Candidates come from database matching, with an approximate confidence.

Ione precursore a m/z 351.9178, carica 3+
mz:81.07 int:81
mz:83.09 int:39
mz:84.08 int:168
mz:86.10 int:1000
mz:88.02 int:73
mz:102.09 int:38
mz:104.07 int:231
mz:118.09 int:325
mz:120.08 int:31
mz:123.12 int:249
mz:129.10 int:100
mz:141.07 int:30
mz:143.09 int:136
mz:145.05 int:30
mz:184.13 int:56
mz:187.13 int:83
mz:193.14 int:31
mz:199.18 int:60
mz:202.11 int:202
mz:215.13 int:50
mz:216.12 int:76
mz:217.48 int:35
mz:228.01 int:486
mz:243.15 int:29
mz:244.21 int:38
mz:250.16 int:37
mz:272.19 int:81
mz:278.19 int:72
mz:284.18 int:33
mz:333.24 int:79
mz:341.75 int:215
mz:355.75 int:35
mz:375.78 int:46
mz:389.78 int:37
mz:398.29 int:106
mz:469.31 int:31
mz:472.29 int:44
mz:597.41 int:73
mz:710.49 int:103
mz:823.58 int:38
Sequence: KLKNLILLV (high, 95%)
Modifications: none
Elemental formula: C51H96N12O11
Theoretical neutral mass: 1052.7322 Da
Backbone bonds with an ion: 4 of 8
From protein: 2'-5'-oligoadenylate synthase 3 (OAS3, Q9Y6K5)
Measured neutral mass: 1052.732 Da
Stretches of unproven order: K1-L5
What each peak is:
86.10	imm(L/I)
118.09	y1
84.08	imm(K-NH3)
710.49	b6
597.41	b5
823.58	b7
355.75	b6²⁺
469.31	int(LKNL)

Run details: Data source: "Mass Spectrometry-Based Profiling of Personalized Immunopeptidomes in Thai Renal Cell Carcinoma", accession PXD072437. Organism(s): Homo sapiens. Immunopeptidomes of renal cell carcinoma tumours from 13 patients were profiled to find tumour-specific HLA class I ligands and neoantigens. Patient exome sequencing gave personalised protein databases. Peptides were identified by database search and de novo sequencing, and each tumour's peptides were fractionated and run as a fraction series. No protease was used to prepare these peptides. The measurements were made on Q Exactive HF.